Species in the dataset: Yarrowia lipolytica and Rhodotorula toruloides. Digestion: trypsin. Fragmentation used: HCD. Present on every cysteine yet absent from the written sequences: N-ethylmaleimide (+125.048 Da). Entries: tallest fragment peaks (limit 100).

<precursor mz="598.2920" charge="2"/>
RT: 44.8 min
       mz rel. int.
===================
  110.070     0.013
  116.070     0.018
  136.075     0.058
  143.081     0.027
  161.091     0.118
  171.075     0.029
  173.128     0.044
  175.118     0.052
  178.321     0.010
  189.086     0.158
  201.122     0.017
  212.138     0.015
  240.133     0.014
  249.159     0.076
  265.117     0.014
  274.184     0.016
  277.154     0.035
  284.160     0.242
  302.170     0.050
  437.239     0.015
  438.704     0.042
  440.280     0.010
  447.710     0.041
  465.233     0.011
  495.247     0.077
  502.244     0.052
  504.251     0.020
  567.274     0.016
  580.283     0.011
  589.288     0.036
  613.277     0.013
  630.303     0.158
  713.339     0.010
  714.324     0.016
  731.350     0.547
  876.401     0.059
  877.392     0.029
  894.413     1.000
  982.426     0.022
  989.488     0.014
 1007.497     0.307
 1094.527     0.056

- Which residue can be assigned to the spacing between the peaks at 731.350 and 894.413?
  The residue mass of tyrosine (Y) is 163.063, which matches the gap of 163.063.

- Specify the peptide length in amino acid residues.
  9 amino acid residues.

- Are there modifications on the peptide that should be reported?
  Negative.

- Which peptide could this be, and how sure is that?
    TSIYTQCVR (0.99)

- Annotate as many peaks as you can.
  894.413: y6+ | 731.350: y5+ | 1007.497: y7+ | 284.160: b3-H2O+ | 189.086: b2+ | 630.303: y4+ | 161.091: a2+ | 495.247: y7-H2O++ | 249.159: int. IY-CO | 876.401: y6-H2O+ | 136.075: immonium Y | 1094.527: y8+ | 502.244: y3+ | 175.118: y1+ | 302.170: b3+ | 173.128: int. SI-CO | 438.704: y6-H2O++ | 447.710: y6++ | 589.288: precursor-H2O++ | 277.154: int. IY | 171.075: b2-H2O+ | 877.392: y6-NH3+ | 504.251: y7++ | 201.122: int. SI | 274.184: y2+ | 714.324: y5-NH3+ | 437.239: a4+ | 265.117: int. YT | 989.488: y7-H2O+ | 613.277: y4-NH3+ | 465.233: b4+ | 713.339: y5-H2O+

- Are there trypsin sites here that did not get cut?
  It has none.

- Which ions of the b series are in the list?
  b2, b3 and b4.